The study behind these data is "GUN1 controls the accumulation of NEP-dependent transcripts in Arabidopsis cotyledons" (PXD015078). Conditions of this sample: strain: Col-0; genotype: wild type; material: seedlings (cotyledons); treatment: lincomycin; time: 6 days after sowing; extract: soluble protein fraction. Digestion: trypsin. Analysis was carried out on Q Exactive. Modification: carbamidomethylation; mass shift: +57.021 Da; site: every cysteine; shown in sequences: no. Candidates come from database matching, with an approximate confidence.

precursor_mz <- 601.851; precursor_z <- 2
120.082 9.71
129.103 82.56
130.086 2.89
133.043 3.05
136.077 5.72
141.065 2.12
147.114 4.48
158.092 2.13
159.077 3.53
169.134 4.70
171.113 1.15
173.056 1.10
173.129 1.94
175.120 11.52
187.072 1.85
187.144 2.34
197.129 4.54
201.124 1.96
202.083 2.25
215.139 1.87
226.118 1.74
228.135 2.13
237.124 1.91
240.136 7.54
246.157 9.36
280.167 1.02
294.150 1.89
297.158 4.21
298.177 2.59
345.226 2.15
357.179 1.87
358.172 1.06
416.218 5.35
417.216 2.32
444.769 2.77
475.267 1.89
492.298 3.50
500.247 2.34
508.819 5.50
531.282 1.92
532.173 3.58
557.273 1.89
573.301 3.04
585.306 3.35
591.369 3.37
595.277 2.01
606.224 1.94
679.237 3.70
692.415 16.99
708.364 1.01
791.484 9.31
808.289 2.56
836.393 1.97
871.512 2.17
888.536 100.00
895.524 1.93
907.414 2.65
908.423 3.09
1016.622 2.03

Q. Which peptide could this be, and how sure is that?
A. GEKPVTVFGIR 99%

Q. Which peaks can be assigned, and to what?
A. 175.12 y1, 345.23 y3, 492.30 y4, 591.37 y5, 692.42 y6, 791.48 y7, 888.54 y8, 444.77 y8^2+, 1016.62 y9, 508.82 y9^2+, 187.07 b2, 158.09 y1-NH3, 475.27 y4-NH3, 871.51 y8-NH3, 297.16 b3-H2O, 159.08 a2, 169.13 internal-PV-CO, 171.11 internal-GI, 173.13 internal-VT-CO, 197.13 internal-PV, 201.12 internal-VT, 280.17 internal-PVT-H2O, 298.18 internal-PVT, 120.08 Imm-F